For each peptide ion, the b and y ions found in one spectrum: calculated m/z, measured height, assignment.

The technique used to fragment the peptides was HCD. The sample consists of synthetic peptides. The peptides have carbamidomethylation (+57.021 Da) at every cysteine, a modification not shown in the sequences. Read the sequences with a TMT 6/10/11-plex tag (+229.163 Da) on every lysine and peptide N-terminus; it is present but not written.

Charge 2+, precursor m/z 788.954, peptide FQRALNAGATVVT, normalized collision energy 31
219.134 95 y2
480.285 95 b6 2+
579.833 143 b9 2+
630.357 809 b10 2+
679.891 999 b11 2+
729.425 809 b12 2+
845.519 48 b5

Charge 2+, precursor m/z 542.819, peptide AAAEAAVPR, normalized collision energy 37
175.119 210 y1
272.172 320 y2
301.207 200 b1
371.240 50 y3
372.244 150 b2
442.277 40 y4
443.282 120 b3
513.314 320 y5
572.324 310 b4
642.357 90 y6
643.361 480 b5
713.394 190 y7
714.398 999 b6
784.431 260 y8
813.467 440 b7

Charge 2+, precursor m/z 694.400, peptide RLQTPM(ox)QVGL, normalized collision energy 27
132.102 10 y1
189.123 40 y2
288.192 50 y3
386.271 40 b1
416.250 30 y4
486.779 40 b6 2+
499.355 20 b2
550.808 430 b7 2+
563.286 10 y5
600.342 999 b8 2+
627.414 70 b3
628.853 330 b9 2+
660.339 140 y6
728.462 150 b4
761.386 30 y7
972.550 20 b6
1100.608 30 b7

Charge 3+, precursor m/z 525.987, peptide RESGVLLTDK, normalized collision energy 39
193.639 30 b1 2+
246.155 20 y2 2+
258.161 50 b2 2+
296.679 30 y3 2+
301.677 40 b3 2+
330.187 210 b4 2+
353.221 10 y4 2+
376.276 739 y1
379.722 440 b5 2+
386.271 30 b1
436.264 789 b6 2+
491.303 549 y2
492.806 340 b7 2+
515.314 10 b2
543.329 70 b8 2+
592.350 999 y3
600.843 190 b9 2+
659.367 90 b4
705.434 340 y4
758.436 270 b5
818.518 70 y5
871.520 190 b6
984.604 30 b7
1200.679 20 b9

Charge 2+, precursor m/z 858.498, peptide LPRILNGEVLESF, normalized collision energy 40
166.086 280 y1
253.118 170 y2
343.254 230 b1
468.813 40 b6 2+
497.324 70 b7 2+
561.845 999 b8 2+
596.408 30 b3
611.379 320 b9 2+
667.922 150 b10 2+
709.492 20 b4
732.443 90 b11 2+
775.959 10 b12 2+
822.576 20 b5
936.619 30 b6
993.641 30 b7
1122.683 380 b8
1221.752 80 b9
1334.836 20 b10
1373.742 50 y12
1463.878 10 b11

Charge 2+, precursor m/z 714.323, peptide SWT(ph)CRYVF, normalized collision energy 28
166.086 70 y1
265.155 60 y2
317.202 170 b1
500.717 719 b5 2+
503.282 110 b2
582.249 420 b6 2+
584.319 130 y4
631.783 999 b7 2+
744.350 989 y5

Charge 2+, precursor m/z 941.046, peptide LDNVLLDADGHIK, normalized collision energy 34
343.254 214 b1
376.276 999 y1
458.281 642 b2
489.360 357 y2
572.324 357 b3
626.419 143 y3
671.393 500 b4
683.440 856 y4
696.870 71 b11 2+
753.412 71 b12 2+
784.477 357 b5
798.467 143 y5
869.504 571 y6
897.561 285 b6
984.531 357 y7
1012.588 642 b7
1083.625 143 b8
1097.615 214 y8
1198.652 500 b9
1210.699 214 y9
1255.673 71 b10
1392.732 143 b11
1423.811 214 y11
1505.816 143 b12

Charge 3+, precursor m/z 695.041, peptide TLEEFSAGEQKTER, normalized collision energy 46
175.119 749 y1
304.162 120 y2
331.218 709 b1
381.737 30 y4 2+
405.209 100 y3
444.302 480 b2
445.766 50 y5 2+
538.799 20 y7 2+
573.345 919 b3
617.833 40 y9 2+
691.367 40 y10 2+
702.387 999 b4
755.889 20 y11 2+
762.467 30 y4
820.410 20 y12 2+
849.456 240 b5
890.526 70 y5
936.488 150 b6
955.001 20 b13 2+
1007.525 50 b7
1064.546 70 b8
1076.590 110 y7
1147.627 110 y8
1193.589 50 b9
1234.659 120 y9
1321.647 40 b10
1381.727 80 y10
1510.770 30 y11
1639.812 30 y12

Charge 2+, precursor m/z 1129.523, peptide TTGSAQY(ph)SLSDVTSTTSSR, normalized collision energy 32
175.119 260 y1
262.151 120 y2
331.218 420 b1
349.183 170 y3
432.266 340 b2
450.231 170 y4
489.287 230 b3
551.278 160 y5
576.319 300 b4
638.310 280 y6
647.356 330 b5
739.358 320 y7
775.415 280 b6
838.427 999 y8
953.453 180 y9
1018.444 180 b7
1040.485 280 y10
1105.476 160 b8
1153.570 100 y11
1218.561 120 b9
1240.602 220 y12
1305.593 40 b10
1420.620 410 b11
1483.631 100 y13
1519.688 140 b12
1682.727 90 y15
1769.759 60 y16
1826.780 80 y17
1927.828 110 y18